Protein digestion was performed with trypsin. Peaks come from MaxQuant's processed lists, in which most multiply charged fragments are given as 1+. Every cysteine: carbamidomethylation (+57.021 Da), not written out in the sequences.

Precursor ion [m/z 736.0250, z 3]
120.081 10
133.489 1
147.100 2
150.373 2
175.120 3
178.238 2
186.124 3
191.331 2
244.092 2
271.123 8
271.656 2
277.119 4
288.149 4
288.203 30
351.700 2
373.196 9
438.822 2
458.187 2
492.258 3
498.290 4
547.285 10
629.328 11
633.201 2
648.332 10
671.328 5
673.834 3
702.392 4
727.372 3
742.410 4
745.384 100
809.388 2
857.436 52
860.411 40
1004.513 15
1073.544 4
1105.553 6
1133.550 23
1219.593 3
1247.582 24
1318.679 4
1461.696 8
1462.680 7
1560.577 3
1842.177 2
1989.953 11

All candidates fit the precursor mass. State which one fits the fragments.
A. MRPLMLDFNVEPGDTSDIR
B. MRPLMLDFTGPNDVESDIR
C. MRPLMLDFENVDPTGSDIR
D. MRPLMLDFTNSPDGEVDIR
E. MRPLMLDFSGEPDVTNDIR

C

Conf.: 99%
Peak identities:
120.081 imm(F)
175.120 y1
244.092 int(EN)
271.123 b2-NH3
277.119 int(FE)
288.149 b2
288.203 y2
373.196 y7++
458.187 int(ENVD)
498.290 b4
547.285 y5
629.328 b5
648.332 y6
673.834 b11++
727.372 y7-H2O
742.410 b6
745.384 y7
857.436 b7
860.411 y8
1004.513 b8
1105.553 a9
1133.550 b9
1219.593 a10
1247.582 b10
1461.696 b12